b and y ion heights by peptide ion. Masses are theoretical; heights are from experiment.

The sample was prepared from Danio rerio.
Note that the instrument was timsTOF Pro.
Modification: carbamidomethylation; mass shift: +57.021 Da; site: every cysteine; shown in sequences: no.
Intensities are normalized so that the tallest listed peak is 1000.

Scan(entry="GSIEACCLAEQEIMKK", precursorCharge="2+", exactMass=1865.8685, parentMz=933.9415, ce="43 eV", msms=[(258.145, 441, "b3"), (275.208, 487, "y2"), (387.187, 793, "b4"), (406.248, 1000, "y3"), (458.225, 496, "b5"), (519.332, 901, "y4"), (618.255, 522, "b6"), (648.375, 360, "y5"), (776.433, 487, "y6"), (778.286, 450, "b7"), (891.370, 81, "b8"), (905.476, 342, "y7"), (962.407, 234, "b9"), (976.513, 487, "y8"), (1089.597, 225, "y9"), (1091.450, 81, "b10"), (1219.508, 99, "b11"), (1249.628, 81, "y10"), (1348.551, 81, "b12"), (1409.659, 396, "y11"), (1461.635, 216, "b13"), (1609.738, 243, "y13")])

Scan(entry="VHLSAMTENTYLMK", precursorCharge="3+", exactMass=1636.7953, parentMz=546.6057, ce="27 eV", msms=[(237.135, 348, "b2"), (278.153, 733, "y2"), (320.168, 130, "b6 2+"), (328.178, 553, "y5 2+"), (350.219, 745, "b3"), (370.692, 217, "b7 2+"), (385.199, 236, "y6 2+"), (391.237, 447, "y3"), (435.213, 366, "b8 2+"), (437.251, 304, "b4"), (449.721, 497, "y7 2+"), (492.234, 224, "b9 2+"), (500.244, 186, "y8 2+"), (508.288, 1000, "b5"), (542.758, 68, "b10 2+"), (554.301, 267, "y4"), (601.283, 658, "y10 2+"), (624.290, 335, "b11 2+"), (639.328, 447, "b6"), (655.348, 416, "y5"), (740.376, 180, "b7"), (769.391, 323, "y6"), (869.419, 56, "b8"), (898.434, 149, "y7"), (983.461, 143, "b9"), (999.482, 205, "y8"), (1084.509, 137, "b10")])

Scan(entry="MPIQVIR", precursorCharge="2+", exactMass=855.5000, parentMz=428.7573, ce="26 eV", msms=[(288.203, 85, "y2"), (342.185, 42, "b3"), (387.271, 263, "y3"), (470.243, 18, "b4"), (515.330, 1000, "y4"), (569.312, 18, "b5"), (628.414, 826, "y5"), (725.467, 418, "y6")])

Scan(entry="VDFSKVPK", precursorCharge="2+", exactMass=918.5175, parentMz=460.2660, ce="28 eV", msms=[(244.166, 213, "y2"), (343.234, 491, "y3"), (362.171, 213, "b3"), (449.203, 407, "b4"), (471.329, 556, "y4"), (558.361, 472, "y5"), (577.298, 1000, "b5"), (676.366, 528, "b6"), (705.429, 629, "y6"), (820.456, 648, "y7")])

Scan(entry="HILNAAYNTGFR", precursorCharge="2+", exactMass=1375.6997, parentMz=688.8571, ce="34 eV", msms=[(364.234, 155, "b3"), (478.277, 569, "b4"), (480.257, 345, "y4"), (549.314, 621, "b5"), (594.299, 1000, "y5"), (620.352, 190, "b6"), (757.363, 535, "y6"), (783.415, 207, "b7"), (828.400, 155, "y7"), (897.458, 190, "b8"), (899.437, 155, "y8"), (1013.480, 828, "y9"), (1126.564, 896, "y10"), (1239.648, 328, "y11")])

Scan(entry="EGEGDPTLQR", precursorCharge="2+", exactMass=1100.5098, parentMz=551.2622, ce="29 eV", msms=[(187.071, 69, "b2"), (303.178, 164, "y2"), (316.114, 89, "b3"), (373.135, 71, "b4"), (416.262, 137, "y3"), (488.162, 20, "b5"), (517.309, 218, "y4"), (614.362, 1000, "y5"), (729.389, 95, "y6"), (786.410, 172, "y7"), (799.347, 30, "b8"), (915.453, 73, "y8"), (927.405, 57, "b9"), (972.474, 22, "y9")])

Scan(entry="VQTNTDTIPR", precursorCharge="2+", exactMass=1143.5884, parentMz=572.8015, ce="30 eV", msms=[(228.134, 516, "b2"), (272.172, 152, "y2"), (329.182, 125, "b3"), (385.256, 293, "y3"), (486.303, 913, "y4"), (601.330, 609, "y5"), (659.299, 283, "b6"), (702.378, 310, "y6"), (816.421, 418, "y7"), (873.431, 109, "b8"), (917.469, 1000, "y8"), (1045.527, 163, "y9")])

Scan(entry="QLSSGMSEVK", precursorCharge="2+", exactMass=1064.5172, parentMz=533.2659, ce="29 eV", msms=[(242.150, 178, "b2"), (246.181, 194, "y2"), (329.182, 203, "b3"), (375.224, 182, "y3"), (416.214, 41, "b4"), (462.256, 219, "y4"), (593.296, 343, "y5"), (604.276, 116, "b6"), (650.318, 818, "y6"), (691.308, 91, "b7"), (737.350, 707, "y7"), (820.351, 116, "b8"), (824.382, 1000, "y8"), (919.419, 41, "b9"), (937.466, 219, "y9")])

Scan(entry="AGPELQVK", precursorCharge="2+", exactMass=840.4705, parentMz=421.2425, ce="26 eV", msms=[(246.181, 285, "y2"), (355.161, 263, "b4"), (374.240, 452, "y3"), (468.245, 693, "b5"), (487.324, 1000, "y4"), (616.366, 527, "y5"), (713.419, 403, "y6"), (770.441, 113, "y7")])